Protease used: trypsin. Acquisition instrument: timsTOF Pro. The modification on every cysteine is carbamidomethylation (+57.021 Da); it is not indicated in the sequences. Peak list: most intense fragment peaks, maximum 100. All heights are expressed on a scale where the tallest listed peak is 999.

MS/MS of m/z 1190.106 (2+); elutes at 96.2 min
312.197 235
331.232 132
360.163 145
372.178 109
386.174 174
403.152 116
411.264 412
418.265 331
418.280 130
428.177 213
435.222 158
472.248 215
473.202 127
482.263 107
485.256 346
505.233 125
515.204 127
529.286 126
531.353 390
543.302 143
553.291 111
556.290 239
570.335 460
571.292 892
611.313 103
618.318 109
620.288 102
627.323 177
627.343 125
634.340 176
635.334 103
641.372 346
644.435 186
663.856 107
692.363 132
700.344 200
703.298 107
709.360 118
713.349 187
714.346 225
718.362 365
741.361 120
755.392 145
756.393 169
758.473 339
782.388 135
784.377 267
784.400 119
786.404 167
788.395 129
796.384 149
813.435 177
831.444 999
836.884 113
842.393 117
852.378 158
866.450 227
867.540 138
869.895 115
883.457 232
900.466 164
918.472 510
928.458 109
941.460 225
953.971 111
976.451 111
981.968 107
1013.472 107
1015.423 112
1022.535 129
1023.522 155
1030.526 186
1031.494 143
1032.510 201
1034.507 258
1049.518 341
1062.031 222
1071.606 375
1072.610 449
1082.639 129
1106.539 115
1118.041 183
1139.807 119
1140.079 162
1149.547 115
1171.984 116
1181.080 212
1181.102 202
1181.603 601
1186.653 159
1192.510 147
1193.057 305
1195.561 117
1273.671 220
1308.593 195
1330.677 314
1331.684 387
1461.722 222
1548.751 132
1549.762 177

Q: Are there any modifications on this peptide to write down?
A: No, none to report.

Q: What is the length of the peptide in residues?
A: It has 22 residues.

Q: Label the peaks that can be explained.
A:
- 331.232: y3 +LAK
- 418.265: y4 +S
- 531.353: y5 +L
- 644.435: y6 +I
- 758.473: y7 +N
- 1071.606: y10 +PTD
- 1186.653: y11 +D
- 1273.671: y12 +S
- 1330.677: y13 +G
- 1461.722: y14 +M
- 1548.751: y15 +S
- 1034.507: y19^2
- 312.197: b3 +TPL
- 411.264: b4 +V
- 571.292: b5 +C
- 718.362: b6 +F
- 831.444: b7 +L
- 918.472: b8 +S
- 1049.518: b9 +M
- 1106.539: b10 +G
- 1308.593: b12 +SD
- 976.451: y18-NH3^2
- 553.291: b5-H2O
- 700.344: b6-H2O
- 813.435: b7-H2O
- 900.466: b8-H2O
- 1031.494: b9-H2O
- 1181.102: precursor-H2O^2
- 1181.603: precursor-NH3^2
- 428.177: PTDN internal
- 1072.610: y10 M+1
- 1331.684: y13 M+1
- 1549.762: y15 M+1

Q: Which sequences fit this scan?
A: TPLVCFLSMGSDPTDNILSLAK
Estimated probability: 0.98